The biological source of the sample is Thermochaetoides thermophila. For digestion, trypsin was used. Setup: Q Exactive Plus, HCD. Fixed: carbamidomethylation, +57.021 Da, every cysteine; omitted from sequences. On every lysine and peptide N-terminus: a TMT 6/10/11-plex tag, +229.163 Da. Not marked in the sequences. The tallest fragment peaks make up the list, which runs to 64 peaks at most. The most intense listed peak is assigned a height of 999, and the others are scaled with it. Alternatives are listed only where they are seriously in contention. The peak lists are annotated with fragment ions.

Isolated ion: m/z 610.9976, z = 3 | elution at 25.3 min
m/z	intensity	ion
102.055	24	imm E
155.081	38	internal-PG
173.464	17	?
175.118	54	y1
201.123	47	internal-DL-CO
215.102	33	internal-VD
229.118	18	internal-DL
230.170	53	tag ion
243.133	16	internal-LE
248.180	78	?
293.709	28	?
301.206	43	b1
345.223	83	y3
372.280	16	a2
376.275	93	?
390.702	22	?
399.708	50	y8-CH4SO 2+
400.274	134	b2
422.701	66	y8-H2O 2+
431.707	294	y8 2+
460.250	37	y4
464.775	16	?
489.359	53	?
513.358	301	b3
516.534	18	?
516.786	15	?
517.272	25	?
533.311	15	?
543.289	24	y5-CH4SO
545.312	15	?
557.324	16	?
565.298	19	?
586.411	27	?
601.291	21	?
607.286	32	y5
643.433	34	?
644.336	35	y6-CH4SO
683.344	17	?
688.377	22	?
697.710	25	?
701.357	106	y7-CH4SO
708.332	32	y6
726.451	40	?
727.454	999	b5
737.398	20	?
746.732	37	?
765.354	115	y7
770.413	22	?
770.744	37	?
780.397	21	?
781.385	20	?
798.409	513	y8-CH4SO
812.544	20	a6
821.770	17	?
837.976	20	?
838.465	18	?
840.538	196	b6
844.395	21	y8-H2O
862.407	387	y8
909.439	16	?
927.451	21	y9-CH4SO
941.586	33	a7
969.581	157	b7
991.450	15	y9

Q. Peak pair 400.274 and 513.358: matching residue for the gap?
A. The spacing comes out at 113.084. That corresponds to leucine or isoleucine (L/I), residue mass 113.084.

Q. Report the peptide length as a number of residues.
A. Peptide length = 15 residues.

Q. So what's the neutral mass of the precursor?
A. First m/z − 1.00728, then × 3: 1829.971 Da.

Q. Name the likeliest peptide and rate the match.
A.
1. AVLVDLEPGTM(ox)DAVR	99%

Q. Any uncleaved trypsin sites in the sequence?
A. Count: 0.

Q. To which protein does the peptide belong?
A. Tubulin beta chain (CTHT_0041050, G0SA54, Chaetomium thermophilum), residues 63 to 77.

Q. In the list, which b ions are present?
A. b1, b2, b3, b5, b6 and b7.